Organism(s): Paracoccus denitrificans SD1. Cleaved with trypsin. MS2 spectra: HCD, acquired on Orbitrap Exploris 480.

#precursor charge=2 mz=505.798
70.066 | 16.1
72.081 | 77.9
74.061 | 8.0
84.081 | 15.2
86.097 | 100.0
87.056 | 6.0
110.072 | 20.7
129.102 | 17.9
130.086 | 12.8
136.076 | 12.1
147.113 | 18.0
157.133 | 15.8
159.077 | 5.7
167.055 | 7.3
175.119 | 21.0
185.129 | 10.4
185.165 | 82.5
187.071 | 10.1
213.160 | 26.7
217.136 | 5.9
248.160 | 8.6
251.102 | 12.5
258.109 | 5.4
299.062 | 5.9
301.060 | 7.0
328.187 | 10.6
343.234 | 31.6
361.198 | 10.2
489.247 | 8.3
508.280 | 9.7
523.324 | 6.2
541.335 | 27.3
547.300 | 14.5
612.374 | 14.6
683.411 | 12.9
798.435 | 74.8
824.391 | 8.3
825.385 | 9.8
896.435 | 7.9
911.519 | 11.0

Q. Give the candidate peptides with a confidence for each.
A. VLDAAPTPVK
Assignment confidence: 0.99
Runners-up: n/a

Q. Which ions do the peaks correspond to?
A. 70.07 is P immonium, 72.08 is V immonium, 74.06 is T immonium, 84.08 is K-NH3 immonium, 86.10 is L/I immonium, 129.10 is y1-H2O+, 130.09 is y1-NH3+, 147.11 is y1+, 159.08 is DA-CO internal, 185.17 is a2+, 187.07 is DA internal, 213.16 is b2+, 258.11 is DAA internal, 328.19 is b3+, 343.23 is y3+, 523.32 is y5-H2O+, 541.34 is y5+, 612.37 is y6+, 683.41 is y7+, 798.44 is y8+, 911.52 is y9+

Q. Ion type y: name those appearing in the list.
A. y1, y3, y5, y6, y7, y8 and y9.

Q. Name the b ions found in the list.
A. b2 and b3.